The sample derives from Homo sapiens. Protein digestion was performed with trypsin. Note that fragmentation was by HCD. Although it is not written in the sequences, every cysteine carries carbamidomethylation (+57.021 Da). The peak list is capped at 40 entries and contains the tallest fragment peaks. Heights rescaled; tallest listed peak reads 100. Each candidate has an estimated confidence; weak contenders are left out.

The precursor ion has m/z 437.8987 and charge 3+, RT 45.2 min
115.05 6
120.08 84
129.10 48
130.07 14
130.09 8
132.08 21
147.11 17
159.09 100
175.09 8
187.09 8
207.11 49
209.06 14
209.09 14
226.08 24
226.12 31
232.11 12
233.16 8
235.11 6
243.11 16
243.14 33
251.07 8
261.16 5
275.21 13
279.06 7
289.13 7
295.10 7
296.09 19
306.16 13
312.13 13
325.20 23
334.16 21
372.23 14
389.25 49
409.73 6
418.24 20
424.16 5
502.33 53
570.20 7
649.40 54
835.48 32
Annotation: 159.09 [immonium W], 120.08 [immonium F], 649.40 [y5], 502.33 [y4], 207.11 [internal SF-CO], 389.25 [y3], 129.10 [y1-H2O], 243.14 [internal NK], 835.48 [y6], 226.08 [b2-NH3], 325.20 [y5++], 334.16 [internal FW], 418.24 [y6++], 147.11 [y1], 243.11 [b2], 372.23 [y3-NH3], 312.13 [b3-H2O], 306.16 [internal FW-CO], 275.21 [y2], 130.09 [y1-NH3], 233.16 [internal FI-CO], 235.11 [internal SF], 409.73 [y6-NH3++], 261.16 [internal FI]
Proposed sequence: NQSFWFINKK, probability 0.99
Bond coverage: 7 of 9
Protein match: Structural maintenance of chromosomes protein 5 (SMC5, Q8IY18)
Observed mass: 1310.674 Da
Order not shown by the fragments: N1-Q2, S3-F4